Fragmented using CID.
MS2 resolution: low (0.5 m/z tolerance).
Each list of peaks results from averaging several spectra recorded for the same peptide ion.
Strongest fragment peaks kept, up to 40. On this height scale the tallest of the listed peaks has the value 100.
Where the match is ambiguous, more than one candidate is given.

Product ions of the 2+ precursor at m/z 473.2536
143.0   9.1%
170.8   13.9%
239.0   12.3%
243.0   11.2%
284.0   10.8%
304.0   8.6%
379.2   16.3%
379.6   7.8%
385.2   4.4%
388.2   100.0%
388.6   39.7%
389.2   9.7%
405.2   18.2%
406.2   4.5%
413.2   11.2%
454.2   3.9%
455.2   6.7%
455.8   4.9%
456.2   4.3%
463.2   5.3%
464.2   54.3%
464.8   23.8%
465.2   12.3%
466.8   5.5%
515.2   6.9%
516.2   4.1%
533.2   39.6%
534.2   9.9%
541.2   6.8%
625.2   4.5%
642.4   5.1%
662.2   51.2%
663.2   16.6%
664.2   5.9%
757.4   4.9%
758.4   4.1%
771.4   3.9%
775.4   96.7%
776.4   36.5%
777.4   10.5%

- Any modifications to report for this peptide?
  None.

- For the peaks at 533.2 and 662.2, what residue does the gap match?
  Spacing 129.0 -> glutamate (E), residue mass 129.0.

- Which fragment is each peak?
  304.0 [y2] | 405.2 [y3] | 533.2 [y4] | 662.2 [y5] | 775.4 [y6] | 388.2 [y6^2] | 170.8 [b2] | 284.0 [b3] | 413.2 [b4] | 541.2 [b5] | 642.4 [b6] | 771.4 [b7] | 515.2 [y4-H2O] | 757.4 [y6-H2O] | 379.2 [y6-H2O^2] | 625.2 [b6-NH3] | 143.0 [a2] | 385.2 [a4] | 464.2 [p-H2O^2] | 406.2 [y3 iso1] | 534.2 [y4 iso1] | 663.2 [y5 iso1] | 776.4 [y6 iso1]

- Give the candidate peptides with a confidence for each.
  AVLEQTER [99%]

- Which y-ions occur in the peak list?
  y2, y3, y4, y5 and y6.